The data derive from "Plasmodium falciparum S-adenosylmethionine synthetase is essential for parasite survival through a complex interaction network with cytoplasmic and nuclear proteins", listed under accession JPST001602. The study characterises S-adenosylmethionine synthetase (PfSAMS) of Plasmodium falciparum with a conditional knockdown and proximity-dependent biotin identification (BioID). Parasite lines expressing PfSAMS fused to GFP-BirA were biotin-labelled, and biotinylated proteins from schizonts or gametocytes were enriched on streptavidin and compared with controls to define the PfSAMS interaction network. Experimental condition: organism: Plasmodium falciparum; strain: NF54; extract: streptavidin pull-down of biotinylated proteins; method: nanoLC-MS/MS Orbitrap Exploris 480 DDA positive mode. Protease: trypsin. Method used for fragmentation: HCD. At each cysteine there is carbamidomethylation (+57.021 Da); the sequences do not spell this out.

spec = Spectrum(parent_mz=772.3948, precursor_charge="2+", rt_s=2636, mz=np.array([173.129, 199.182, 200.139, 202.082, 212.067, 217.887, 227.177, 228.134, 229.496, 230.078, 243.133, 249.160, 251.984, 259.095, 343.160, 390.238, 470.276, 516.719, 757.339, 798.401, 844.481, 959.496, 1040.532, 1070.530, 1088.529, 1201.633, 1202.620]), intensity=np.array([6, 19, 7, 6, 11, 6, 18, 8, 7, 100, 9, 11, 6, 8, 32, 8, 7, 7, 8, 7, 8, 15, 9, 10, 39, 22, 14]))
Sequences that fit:
1) DNIIEDFINHVSK (prob. 99%)
Molecular formula: C68H106N18O23
Cleavages seen: 6 of 12
Fragment annotation: b2 = 230.078 | y9 = 1088.529 | b3 = 343.160 | y10 = 1201.633 | int(II-CO) = 199.182 | int(II) = 227.177 | y8 = 959.496 | b2-H2O = 212.067 | y9-H2O = 1070.530 | int(IE) = 243.133 | int(NI) = 228.134 | y7 = 844.481 | int(NI-CO) = 200.139 | y4 = 470.276 | a2 = 202.082